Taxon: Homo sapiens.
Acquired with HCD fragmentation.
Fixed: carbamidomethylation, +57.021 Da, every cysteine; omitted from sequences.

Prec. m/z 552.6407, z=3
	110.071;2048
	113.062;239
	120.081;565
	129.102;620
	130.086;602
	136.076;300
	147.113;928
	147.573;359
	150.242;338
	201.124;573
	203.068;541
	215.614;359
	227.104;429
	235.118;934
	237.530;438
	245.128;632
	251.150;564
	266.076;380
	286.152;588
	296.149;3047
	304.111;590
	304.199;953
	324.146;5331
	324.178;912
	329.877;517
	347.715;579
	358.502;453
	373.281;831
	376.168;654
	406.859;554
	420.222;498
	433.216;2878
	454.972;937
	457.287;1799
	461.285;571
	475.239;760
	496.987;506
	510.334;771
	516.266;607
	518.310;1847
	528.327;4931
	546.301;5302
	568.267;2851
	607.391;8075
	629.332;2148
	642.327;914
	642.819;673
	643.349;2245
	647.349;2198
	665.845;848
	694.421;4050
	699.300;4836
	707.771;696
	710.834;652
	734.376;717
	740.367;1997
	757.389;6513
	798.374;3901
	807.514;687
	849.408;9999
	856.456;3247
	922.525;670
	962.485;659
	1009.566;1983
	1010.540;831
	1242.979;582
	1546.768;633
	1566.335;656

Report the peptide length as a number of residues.
14 amino acid residues.

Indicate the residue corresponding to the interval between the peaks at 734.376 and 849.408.
Peak-to-peak difference 115.032; matches aspartate (D), residue mass 115.027.

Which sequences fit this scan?
REFLTSDLSPHLLK 99%

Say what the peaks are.
immonium H (110.07), immonium F (120.08), y1-H2O+ (129.10), y1-NH3+ (130.09), y1+ (147.11), int(LS) (201.12), int(SD) (203.07), int(PH) (235.12), int(HL) (251.15), b2+ (286.15), int(TSD) (304.11), y5++ (304.20), b5++ (324.18), y6++ (347.72), y3+ (373.28), b3+ (433.22), int(PHLL) (461.29), y4+ (510.33), b9-H2O++ (516.27), a4+ (518.31), b4+ (546.30), y5+ (607.39), b5-H2O+ (629.33), b11++ (642.33), b5+ (647.35), y6+ (694.42), b6+ (734.38), y7+ (807.51), b7+ (849.41), y8+ (922.53), b8+ (962.49), y9+ (1009.57)

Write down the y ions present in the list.
y1, y3, y4, y5, y6, y7, y8 and y9.